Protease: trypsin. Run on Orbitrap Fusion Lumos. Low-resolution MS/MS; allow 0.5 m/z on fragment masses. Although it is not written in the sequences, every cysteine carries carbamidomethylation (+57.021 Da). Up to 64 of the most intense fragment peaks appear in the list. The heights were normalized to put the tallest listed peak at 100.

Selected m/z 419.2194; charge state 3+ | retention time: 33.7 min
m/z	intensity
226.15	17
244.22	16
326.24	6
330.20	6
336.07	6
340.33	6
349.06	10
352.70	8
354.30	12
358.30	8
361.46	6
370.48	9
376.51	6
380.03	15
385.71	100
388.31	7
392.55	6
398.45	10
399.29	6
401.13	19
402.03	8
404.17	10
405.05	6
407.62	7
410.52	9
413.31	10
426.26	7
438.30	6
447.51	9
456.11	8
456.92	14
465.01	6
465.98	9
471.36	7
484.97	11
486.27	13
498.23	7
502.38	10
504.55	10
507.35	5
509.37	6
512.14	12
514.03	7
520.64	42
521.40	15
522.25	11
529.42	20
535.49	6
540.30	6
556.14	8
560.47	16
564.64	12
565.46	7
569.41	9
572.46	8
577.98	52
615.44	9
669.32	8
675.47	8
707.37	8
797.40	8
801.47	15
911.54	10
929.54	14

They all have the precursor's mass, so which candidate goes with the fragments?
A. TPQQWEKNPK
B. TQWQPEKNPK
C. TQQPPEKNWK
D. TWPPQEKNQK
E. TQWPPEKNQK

A
b and y ions matched to peaks: 10 for A, 6 for B, 8 for C, 2 for D and 2 for E.

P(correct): 0.99
Peak identities: 226.15 (y(2)-H2O), 244.22 (y(2)), 340.33 (y(3)-H2O), 358.30 (y(3)), 385.71 (b(6)(2+) or y(9)(3+)), 401.13 (y(6)(2+)), 413.31 (prec-H2O(3+)), 438.30 (b(4)-NH3), 486.27 (y(4)), 529.42 (y(8)(2+)), 577.98 (y(9)(2+)), 615.44 (y(5)), 801.47 (y(6)), 929.54 (y(7))